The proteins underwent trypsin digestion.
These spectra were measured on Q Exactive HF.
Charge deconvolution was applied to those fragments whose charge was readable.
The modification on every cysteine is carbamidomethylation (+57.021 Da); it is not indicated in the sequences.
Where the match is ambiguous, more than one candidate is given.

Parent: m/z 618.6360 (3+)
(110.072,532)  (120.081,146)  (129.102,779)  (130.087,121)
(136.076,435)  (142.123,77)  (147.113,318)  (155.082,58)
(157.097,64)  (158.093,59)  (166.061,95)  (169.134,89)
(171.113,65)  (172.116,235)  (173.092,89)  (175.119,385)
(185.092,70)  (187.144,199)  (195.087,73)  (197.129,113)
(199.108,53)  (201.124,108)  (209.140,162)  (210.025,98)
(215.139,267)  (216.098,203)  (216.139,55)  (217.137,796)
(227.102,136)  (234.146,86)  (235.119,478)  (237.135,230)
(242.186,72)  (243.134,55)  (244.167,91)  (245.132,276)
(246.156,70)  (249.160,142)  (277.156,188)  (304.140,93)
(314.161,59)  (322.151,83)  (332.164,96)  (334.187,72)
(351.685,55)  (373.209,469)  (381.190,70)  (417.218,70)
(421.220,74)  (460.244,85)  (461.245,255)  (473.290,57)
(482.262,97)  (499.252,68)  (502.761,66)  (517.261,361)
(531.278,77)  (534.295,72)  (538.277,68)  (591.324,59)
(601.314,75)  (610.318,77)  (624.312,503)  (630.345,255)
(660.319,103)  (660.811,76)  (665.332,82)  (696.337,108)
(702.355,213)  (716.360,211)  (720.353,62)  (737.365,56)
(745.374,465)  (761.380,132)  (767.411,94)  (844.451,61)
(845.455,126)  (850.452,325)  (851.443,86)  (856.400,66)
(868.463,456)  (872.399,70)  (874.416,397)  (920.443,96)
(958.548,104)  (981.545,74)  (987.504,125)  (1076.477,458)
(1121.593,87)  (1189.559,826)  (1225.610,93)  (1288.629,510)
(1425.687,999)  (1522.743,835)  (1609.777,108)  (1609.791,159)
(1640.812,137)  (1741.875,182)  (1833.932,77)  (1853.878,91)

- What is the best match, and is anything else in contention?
  1) MLSPHVLGEEHYNTAR (99%)

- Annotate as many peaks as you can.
  110.072 = H immonium | 136.076 = Y immonium | 158.093 = y1-NH3 | 175.119 = y1 | 217.137 = a2 | 245.132 = b2 | 246.156 = y2 | 304.140 = int(SPH-H2O) | 322.151 = int(SPH) | 332.164 = b3 | 334.187 = int(PHV) | 381.190 = y6 2+ | 421.220 = int(SPHV) | 461.245 = y4 | 624.312 = y5 | 872.399 = y7-H2O | 1076.477 = y9 | 1189.559 = y10 | 1288.629 = y11 | 1425.687 = y12 | 1522.743 = y13 | 1609.777 = y14

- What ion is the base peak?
  m/z 1425.687 is labelled y12, which refers to the last 12 residues (HVLGEEHYNTAR), charge 1+.

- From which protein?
  ATP synthase subunit beta (LOC100835839, I1HGP9), residues 432 to 447 (other genes whose proteins hold it: 1).

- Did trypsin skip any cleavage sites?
  The peptide contains none.